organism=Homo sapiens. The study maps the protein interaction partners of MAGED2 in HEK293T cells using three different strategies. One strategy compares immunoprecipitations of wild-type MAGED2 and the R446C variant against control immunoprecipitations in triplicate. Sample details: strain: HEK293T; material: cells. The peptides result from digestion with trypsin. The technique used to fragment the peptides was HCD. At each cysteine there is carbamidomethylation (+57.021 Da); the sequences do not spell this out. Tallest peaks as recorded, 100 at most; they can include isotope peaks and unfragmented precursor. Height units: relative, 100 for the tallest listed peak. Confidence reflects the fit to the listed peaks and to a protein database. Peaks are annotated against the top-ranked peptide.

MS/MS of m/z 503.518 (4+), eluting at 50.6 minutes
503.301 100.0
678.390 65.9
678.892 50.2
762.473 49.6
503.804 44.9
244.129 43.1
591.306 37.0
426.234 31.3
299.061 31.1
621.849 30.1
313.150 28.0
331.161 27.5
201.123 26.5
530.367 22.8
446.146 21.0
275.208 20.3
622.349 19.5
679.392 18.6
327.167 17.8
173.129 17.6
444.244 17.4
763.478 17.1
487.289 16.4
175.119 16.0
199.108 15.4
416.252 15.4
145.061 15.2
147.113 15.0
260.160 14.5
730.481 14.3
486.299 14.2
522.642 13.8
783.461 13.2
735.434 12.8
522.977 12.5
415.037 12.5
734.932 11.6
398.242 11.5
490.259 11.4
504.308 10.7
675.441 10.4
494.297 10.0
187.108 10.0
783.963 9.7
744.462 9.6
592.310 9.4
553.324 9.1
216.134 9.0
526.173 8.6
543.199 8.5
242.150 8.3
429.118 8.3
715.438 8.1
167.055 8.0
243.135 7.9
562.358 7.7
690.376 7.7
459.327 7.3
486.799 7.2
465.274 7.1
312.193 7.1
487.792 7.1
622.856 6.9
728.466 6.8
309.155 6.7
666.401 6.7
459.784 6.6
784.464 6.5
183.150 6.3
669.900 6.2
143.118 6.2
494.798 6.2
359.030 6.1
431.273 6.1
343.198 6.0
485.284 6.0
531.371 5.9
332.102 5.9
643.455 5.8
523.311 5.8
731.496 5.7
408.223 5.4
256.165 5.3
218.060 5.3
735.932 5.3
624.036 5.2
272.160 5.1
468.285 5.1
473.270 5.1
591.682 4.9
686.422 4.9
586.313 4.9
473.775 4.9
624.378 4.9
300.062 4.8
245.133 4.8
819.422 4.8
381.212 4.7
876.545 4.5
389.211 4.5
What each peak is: {"175.12": "y1", "389.21": "y3", "490.26": "y4", "591.31": "y5", "690.38": "y6", "621.85": "y11++", "678.39": "y12++", "734.93": "y13++", "783.46": "y14++", "522.64": "y14+++", "218.06": "b2", "332.10": "b3", "446.15": "b4", "543.20": "b5", "429.12": "b4-NH3", "526.17": "b5-NH3", "522.98": "y14+++ M+1", "523.31": "y14+++ M+2", "592.31": "y5 M+1", "622.35": "y11++ M+1", "622.86": "y11++ M+2", "678.89": "y12++ M+1", "679.39": "y12++ M+2", "735.43": "y13++ M+1", "735.93": "y13++ M+2", "783.96": "y14++ M+1", "784.46": "y14++ M+2"}
Candidates:
* CGNNPLIGRPNKVTTVDR (confidence 99%)
Modified residues: only the fixed ones | Intensity explained: 31% | Bond coverage: 11 of 17 | Protein: RNA helicase aquarius (AQR, O60306) | Position in protein: 1245-1262 | Observed mass: 2010.043 Da